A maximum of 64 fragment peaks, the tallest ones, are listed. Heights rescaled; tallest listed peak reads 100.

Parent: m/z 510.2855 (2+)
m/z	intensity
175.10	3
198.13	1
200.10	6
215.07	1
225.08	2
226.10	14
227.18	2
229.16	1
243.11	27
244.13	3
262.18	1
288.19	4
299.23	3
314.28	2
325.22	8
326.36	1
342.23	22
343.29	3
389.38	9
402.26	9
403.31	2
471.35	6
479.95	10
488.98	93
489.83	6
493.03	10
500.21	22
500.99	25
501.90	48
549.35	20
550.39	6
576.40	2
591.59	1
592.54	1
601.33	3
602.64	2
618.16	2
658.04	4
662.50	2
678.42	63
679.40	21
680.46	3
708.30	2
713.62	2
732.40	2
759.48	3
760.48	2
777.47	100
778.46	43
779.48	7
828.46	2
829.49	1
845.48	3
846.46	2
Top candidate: AK[+43.0058]VEFNIR, probability 0.55; alternatively [+43.0058]-AKVEFNIR, probability 0.30
Precursor neutral mass: 1018.556 Da
Assigned peaks for the leading candidate: y1 (175.10), b2-NH3 (226.10), b2 (243.11), y2 (288.19), a3 (314.28), b3-NH3 (325.22), b3 (342.23), y6++ (389.38), y3 (402.26), y3 iso1 (403.31), b4 (471.35), y4 (549.35), y4 iso1 (550.39), b5-NH3 (601.33), y5 (678.42), y5 iso1 (679.40), b6 (732.40), y6-H2O (759.48), y6 (777.47), y6 iso1 (778.46), b7-NH3 (828.46), b7-NH3 iso1 (829.49), b7 (845.48), b7 iso1 (846.46)

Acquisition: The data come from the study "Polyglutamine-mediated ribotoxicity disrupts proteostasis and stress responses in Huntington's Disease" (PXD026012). Species in the dataset: Homo sapiens and Mus musculus. Polysome or detergent-resistant aggregate proteins precipitated with methanol-chloroform, reduced, alkylated and trypsin digested in urea. Peptides were separated by nanoLC on a C18 EASY-Spray column and analysed by data-dependent MS/MS on a Q Exactive Plus or Orbitrap Elite. Recorded for this sample: method: CID, ion trap MS/MS peak list (MaxQuant). Protein digestion was performed with trypsin. The fragment scans are low resolution (about ±0.5 m/z).